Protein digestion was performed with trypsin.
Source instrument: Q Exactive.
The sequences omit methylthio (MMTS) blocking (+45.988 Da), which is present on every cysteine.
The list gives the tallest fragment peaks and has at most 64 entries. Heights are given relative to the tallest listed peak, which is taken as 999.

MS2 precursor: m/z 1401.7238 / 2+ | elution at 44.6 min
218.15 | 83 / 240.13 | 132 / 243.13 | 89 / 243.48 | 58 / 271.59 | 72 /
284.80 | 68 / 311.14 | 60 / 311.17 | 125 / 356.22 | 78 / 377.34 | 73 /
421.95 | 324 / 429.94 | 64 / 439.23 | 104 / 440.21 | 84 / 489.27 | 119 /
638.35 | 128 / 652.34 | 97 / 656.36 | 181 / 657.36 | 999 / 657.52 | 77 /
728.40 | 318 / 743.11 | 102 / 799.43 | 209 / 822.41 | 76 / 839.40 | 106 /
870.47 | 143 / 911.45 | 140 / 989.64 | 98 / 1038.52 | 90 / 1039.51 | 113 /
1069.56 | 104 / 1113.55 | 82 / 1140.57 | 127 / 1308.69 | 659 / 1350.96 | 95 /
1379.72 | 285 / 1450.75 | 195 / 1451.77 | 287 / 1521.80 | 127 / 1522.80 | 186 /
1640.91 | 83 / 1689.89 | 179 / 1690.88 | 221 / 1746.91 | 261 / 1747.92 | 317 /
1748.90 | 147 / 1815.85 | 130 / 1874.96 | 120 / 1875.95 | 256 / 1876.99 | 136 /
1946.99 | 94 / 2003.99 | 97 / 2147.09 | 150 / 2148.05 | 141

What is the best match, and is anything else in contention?
1. ELISNVGSGAGAGPAAAAPAAAQAAAPAAAEAK	99%

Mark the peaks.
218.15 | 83 y2 / 240.13 | 132 PAA internal / 243.13 | 89 b2 / 243.48 | 58 ? / 271.59 | 72 ? /
284.80 | 68 ? / 311.14 | 60 ? / 311.17 | 125 PAAA internal / 356.22 | 78 b3 / 377.34 | 73 ? /
421.95 | 324 ? / 429.94 | 64 ? / 439.23 | 104 PAAAQ internal / 440.21 | 84 PAAAE internal / 489.27 | 119 y5 /
638.35 | 128 b6-H2O / 652.34 | 97 ? / 656.36 | 181 b6 / 657.36 | 999 y7 / 657.52 | 77 ? /
728.40 | 318 y8 / 743.11 | 102 ? / 799.43 | 209 y9 / 822.41 | 76 ? / 839.40 | 106 ? /
870.47 | 143 y10 / 911.45 | 140 b10-NH3 / 989.64 | 98 ? / 1038.52 | 90 b12-H2O / 1039.51 | 113 b12-NH3 /
1069.56 | 104 y12 / 1113.55 | 82 b13 / 1140.57 | 127 ? / 1308.69 | 659 y15 / 1350.96 | 95 ? /
1379.72 | 285 y16 / 1450.75 | 195 y17 / 1451.77 | 287 ? / 1521.80 | 127 y18 / 1522.80 | 186 y18 M+1 /
1640.91 | 83 ? / 1689.89 | 179 y20 / 1690.88 | 221 ? / 1746.91 | 261 y21 / 1747.92 | 317 y21 M+1 /
1748.90 | 147 ? / 1815.85 | 130 ? / 1874.96 | 120 y23 / 1875.95 | 256 y23 M+1 / 1876.99 | 136 ? /
1946.99 | 94 ? / 2003.99 | 97 b24 / 2147.09 | 150 y27 / 2148.05 | 141 ?

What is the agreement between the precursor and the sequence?
Compared with the calculated m/z (1401.7227), the error amounts to +0.8 ppm.